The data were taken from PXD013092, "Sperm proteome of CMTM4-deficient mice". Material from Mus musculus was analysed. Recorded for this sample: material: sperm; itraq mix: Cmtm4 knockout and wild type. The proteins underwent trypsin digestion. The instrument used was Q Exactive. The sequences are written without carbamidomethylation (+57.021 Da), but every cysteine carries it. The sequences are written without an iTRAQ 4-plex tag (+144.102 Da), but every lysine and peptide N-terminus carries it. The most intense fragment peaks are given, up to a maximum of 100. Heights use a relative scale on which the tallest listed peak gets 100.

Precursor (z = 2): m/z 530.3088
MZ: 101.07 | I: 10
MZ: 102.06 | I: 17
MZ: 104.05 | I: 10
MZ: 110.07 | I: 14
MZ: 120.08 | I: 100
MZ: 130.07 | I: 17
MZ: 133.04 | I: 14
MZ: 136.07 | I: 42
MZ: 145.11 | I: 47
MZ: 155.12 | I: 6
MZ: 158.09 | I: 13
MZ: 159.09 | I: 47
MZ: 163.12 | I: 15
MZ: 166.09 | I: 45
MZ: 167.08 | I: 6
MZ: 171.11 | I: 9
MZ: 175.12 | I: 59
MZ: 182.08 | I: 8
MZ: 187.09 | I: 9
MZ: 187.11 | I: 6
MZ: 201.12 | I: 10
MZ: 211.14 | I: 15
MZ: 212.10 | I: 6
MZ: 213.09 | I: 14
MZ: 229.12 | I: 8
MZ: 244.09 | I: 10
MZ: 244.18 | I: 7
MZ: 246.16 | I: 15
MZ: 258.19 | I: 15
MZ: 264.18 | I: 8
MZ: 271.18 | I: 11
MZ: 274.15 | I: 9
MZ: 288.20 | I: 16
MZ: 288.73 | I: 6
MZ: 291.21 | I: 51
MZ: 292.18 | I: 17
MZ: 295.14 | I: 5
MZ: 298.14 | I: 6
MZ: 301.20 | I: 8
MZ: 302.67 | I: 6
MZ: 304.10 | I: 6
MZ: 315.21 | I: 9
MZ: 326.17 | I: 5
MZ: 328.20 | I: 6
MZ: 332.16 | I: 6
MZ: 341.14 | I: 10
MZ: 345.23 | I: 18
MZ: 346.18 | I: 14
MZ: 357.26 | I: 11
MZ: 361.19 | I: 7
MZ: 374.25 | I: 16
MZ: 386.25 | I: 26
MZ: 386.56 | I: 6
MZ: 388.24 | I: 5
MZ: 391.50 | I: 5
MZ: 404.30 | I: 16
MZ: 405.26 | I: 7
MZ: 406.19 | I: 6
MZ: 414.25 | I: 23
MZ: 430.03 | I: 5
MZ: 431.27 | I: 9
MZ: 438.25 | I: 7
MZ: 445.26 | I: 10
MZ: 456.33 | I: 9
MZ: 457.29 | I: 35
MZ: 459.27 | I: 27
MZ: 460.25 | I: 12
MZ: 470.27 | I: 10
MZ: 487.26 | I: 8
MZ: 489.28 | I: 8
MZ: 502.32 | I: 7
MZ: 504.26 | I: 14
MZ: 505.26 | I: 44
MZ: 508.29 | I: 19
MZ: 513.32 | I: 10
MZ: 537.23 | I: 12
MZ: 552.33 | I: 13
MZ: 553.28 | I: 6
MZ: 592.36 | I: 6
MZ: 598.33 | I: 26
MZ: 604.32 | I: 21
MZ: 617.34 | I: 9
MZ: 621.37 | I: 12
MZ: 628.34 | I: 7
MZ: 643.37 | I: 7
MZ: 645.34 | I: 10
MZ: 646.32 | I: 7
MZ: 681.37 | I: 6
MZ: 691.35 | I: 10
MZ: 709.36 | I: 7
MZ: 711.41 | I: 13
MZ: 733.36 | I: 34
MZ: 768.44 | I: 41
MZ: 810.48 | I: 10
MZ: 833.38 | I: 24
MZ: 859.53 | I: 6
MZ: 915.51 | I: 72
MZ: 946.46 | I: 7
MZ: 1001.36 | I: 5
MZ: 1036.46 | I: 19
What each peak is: 120.08 [immonium F], 136.07 [immonium Y], 145.11 [intact tag], 158.09 [y1-NH3], 175.12 [y1], 264.18 [a1], 271.18 [y2-NH3], 288.20 [y2], 292.18 [b1], 328.20 [y3-NH3], 345.23 [y3], 508.29 [y4], 552.33 [b3], 621.37 [y5], 768.44 [y6]
Proposed sequence: FFLYGLR
Est. probability: 99%
Other possibilities: none
PTMs: only the fixed ones
Molecular formula: C51[13C]3H78N11[15N]O10
Precursor error: -0.4 ppm
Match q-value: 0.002
Observed mass: 1058.603 Da
Order not fixed by the main ion series: none